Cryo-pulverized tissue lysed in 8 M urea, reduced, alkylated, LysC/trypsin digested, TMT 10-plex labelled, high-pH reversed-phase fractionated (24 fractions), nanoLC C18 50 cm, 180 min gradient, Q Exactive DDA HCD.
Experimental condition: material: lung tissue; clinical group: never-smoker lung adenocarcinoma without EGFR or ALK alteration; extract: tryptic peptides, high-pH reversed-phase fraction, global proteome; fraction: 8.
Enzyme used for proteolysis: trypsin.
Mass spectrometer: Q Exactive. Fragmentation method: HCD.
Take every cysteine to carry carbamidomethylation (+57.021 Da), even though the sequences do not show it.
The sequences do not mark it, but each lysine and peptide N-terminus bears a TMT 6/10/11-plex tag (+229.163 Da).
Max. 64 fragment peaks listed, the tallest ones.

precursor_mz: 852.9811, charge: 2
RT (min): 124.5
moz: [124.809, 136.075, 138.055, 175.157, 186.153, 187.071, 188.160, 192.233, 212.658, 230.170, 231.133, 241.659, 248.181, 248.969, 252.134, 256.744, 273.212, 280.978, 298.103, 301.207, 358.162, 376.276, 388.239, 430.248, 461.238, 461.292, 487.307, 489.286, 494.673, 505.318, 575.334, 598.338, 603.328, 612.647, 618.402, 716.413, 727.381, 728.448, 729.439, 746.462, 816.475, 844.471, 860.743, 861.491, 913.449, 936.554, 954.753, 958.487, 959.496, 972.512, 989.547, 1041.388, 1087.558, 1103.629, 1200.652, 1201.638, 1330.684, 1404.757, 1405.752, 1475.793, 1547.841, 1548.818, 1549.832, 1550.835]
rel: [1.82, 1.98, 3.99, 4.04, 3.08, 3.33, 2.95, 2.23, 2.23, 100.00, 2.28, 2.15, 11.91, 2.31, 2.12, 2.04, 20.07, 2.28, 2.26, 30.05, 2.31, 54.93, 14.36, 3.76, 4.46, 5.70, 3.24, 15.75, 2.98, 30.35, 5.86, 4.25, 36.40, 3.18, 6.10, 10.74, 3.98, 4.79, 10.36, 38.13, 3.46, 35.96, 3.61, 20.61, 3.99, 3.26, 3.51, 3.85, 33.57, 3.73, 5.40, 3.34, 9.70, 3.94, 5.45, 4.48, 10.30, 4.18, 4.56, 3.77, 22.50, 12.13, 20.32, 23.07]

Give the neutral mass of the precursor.
1703.948 Da, which is the difference m/z − 1.00728 multiplied by 2.

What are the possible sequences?
ASTNLQDQLEK
Estimated probability: 99%
Other candidates: none close

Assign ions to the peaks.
{"230.170": "intact tag", "376.276": "y1", "746.462": "y4", "603.328": "b4", "844.471": "b6", "959.496": "b7", "505.318": "y2", "301.207": "b1", "861.491": "y5", "273.212": "a1", "489.286": "b3", "388.239": "b2", "716.413": "b5", "729.439": "y4-NH3", "1087.558": "b8", "618.402": "y3", "575.334": "a4", "461.292": "a3", "1200.652": "b9", "989.547": "y6", "728.448": "y4-H2O", "1405.752": "y10 isotope", "1404.757": "y10", "972.512": "y6-NH3", "816.475": "a6", "487.307": "y2-H2O"}

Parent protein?
Double-stranded RNA-binding protein Staufen homolog 2 (STAU2, Q9NUL3), residues 377 to 387.

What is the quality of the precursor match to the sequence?
Expected m/z 852.9803; deviation +1.0 ppm.

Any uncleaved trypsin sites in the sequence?
No missed cleavages.